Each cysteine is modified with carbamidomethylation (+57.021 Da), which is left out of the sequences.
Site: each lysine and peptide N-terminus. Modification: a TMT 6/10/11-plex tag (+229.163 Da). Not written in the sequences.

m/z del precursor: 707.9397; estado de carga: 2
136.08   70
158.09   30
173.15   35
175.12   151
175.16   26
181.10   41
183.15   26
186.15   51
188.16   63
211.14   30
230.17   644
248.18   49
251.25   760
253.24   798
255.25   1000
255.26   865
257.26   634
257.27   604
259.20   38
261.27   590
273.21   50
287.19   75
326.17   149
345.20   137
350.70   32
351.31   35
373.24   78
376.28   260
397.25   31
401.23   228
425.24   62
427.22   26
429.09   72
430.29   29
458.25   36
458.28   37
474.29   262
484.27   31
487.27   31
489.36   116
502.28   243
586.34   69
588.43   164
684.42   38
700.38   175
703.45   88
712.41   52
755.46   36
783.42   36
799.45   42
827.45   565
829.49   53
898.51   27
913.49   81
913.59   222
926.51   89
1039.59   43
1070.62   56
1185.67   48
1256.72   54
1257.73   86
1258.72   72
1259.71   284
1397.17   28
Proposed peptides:
#1 GNTPLDVIK - 0.99
Formula: C58[13C]8H113N13[15N]2O18 | Precursor mass error: +3.6 ppm | Matched intensity: 32% | Termini: one end was not made by the enzyme | Residues whose order the peaks leave open: P4-L5
Ion assignments: y1 = 376.28; y2 = 489.36; y3 = 588.43; y4 = 703.45; y6 = 913.59; b1 = 287.19; b2 = 401.23; b3 = 502.28; b5 = 712.41; b6 = 827.45; b7 = 926.51; b8 = 1039.59; b3-H2O = 484.27; a1 = 259.20; a2 = 373.24; a3 = 474.29; a5 = 684.42; a6 = 799.45; a7 = 898.51; internal-PLD = 326.17; internal-PLDV = 425.24; internal-TPLD = 427.22; intact tag = 230.17

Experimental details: Sampled organism(s): Cyprinodon variegatus. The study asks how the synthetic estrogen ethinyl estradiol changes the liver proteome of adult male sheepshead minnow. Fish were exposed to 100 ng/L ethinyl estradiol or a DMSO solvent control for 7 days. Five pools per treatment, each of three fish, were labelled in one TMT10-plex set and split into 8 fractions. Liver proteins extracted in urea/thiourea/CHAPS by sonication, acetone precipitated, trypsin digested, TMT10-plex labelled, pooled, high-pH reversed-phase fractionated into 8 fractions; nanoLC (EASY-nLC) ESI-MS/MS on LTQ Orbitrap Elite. Conditions of this sample: run type: fraction series; material: liver; sex: male; TMT mix: 5 ethinyl estradiol 100 ng/L pools and 5 solvent control (DMSO) pools; time: 7 days exposure. The proteins underwent trypsin digestion. The data come from LTQ Orbitrap Elite.